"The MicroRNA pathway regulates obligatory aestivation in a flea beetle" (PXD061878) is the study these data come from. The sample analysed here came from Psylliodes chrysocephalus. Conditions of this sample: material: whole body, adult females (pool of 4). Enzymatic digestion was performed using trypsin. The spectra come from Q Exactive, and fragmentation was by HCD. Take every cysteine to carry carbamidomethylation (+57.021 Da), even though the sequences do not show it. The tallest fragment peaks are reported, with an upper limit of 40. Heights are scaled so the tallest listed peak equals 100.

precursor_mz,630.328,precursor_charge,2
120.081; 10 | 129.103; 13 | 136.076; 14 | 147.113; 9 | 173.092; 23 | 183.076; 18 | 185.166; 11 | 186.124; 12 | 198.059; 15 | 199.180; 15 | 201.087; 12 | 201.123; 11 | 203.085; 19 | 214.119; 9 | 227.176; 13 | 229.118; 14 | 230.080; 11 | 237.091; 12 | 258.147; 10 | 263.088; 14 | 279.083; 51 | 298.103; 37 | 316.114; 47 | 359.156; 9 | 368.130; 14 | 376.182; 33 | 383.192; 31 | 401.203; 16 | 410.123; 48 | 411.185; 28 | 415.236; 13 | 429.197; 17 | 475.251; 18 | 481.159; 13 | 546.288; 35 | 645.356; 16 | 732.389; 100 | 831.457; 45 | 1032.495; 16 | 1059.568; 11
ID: EAN[+0.9840]LVSVAVNDK (firm)
Modifications: deamidation on N3; Calculated monoisotopic mass: 1258.6405 Da; Cleavages seen: 9 of 11; Protein: Enoyl-CoA delta isomerase 1, mitochondrial (PSYICH_LOCUS3937, A0A9P0CJ71); Location: 22-33; Organism: Psylliodes chrysocephalus; Observed mass: 1258.641 Da
Fragment annotation:
  129.103 y1-18
  147.113 y1
  173.092 a2
  183.076 b2-18
  186.124 int. VN-28
  201.087 b2
  201.123 int. N[+0.9840]L-28
  214.119 int. VN
  229.118 int. N[+0.9840]L
  258.147 int. SVA
  298.103 b3-18
  316.114 b3
  359.156 y3-17
  376.182 y3
  401.203 a4
  411.185 b4-18
  429.197 b4
  475.251 y4
  546.288 y5
  645.356 y6
  732.389 y7
  831.457 y8
  1059.568 y10